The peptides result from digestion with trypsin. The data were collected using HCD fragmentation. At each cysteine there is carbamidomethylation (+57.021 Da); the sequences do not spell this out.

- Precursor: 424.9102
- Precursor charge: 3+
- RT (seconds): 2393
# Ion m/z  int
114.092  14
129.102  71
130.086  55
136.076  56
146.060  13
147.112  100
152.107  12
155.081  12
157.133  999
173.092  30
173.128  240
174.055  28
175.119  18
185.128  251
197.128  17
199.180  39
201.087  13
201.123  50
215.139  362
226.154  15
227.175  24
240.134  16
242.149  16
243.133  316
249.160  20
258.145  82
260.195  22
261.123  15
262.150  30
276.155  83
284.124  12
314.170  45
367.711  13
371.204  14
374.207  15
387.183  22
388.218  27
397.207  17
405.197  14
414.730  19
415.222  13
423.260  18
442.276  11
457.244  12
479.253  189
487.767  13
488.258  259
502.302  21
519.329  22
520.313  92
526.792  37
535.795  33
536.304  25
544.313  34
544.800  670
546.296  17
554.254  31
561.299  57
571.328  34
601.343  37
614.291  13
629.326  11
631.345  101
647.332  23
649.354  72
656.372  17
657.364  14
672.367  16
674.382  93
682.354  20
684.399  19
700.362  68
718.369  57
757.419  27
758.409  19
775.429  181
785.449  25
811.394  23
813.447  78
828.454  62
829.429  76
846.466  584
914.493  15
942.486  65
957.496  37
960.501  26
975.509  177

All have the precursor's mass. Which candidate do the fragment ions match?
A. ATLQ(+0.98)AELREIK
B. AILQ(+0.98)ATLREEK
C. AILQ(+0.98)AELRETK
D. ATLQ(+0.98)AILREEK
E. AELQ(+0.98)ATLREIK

AILQ(+0.98)ATLREEK, option B. How many b and y ions match? 5 for A, 13 for B, 9 for C, 8 for D and 5 for E.

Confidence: 99%
Ion assignments: 129.102 y1-H2O, 130.086 y1-NH3, 147.112 y1, 155.081 int AT-H2O, 157.133 a2, 173.092 int AT, 185.128 b2, 197.128 int TL-H2O, 199.180 int IL-CO, 201.087 int Q(+0.98)A, 215.139 int TL, 227.175 int IL, 243.133 int LQ(+0.98), 258.145 y2-H2O, 276.155 y2, 314.170 int LQ(+0.98)A, 387.183 y3-H2O, 388.218 y6 2+, 405.197 y3, 414.730 y7-H2O 2+, 415.222 y7-NH3 2+, 442.276 int ATLR, 479.253 y8-H2O 2+, 488.258 y8 2+, 535.795 y9-H2O 2+, 544.800 y9 2+, 561.299 y4, 601.343 y10 2+, 656.372 y5-H2O, 674.382 y5, 757.419 y6-H2O, 758.409 y6-NH3, 775.429 y6, 828.454 y7-H2O, 846.466 y7, 957.496 y8-H2O, 975.509 y8